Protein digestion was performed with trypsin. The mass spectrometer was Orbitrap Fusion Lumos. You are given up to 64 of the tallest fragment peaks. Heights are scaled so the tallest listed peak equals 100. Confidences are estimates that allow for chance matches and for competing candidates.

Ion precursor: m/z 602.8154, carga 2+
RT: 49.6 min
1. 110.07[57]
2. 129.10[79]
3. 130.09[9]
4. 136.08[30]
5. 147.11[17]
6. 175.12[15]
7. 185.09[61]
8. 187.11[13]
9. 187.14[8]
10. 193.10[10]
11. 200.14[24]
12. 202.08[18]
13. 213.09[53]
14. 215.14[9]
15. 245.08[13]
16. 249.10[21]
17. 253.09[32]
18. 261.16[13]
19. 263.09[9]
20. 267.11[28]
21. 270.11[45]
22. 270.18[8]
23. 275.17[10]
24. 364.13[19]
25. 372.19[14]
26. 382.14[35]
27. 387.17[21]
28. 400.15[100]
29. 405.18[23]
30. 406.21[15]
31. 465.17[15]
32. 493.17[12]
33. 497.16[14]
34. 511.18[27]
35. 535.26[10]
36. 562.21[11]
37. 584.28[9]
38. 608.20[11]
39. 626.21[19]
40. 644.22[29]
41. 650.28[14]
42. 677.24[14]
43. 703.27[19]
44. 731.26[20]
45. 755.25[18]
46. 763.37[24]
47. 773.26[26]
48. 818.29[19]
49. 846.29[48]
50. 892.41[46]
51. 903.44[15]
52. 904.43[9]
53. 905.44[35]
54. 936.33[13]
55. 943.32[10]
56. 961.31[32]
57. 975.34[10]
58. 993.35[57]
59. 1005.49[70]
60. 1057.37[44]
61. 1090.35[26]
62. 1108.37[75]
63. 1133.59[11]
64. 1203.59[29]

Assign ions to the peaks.
  147.11 y1
  275.17 y3
  406.21 y4
  535.26 y5
  650.28 y6
  763.37 y7
  892.41 y8
  1005.49 y9
  1133.59 y10
  200.14 b2
  129.10 y1-H2O
  130.09 y1-NH3

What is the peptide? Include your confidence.
1. AKIELDEMGAK 0.99

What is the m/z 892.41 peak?
For m/z 892.41, the assignment is y8: the last 8 residues (ELDEMGAK), charge 1+.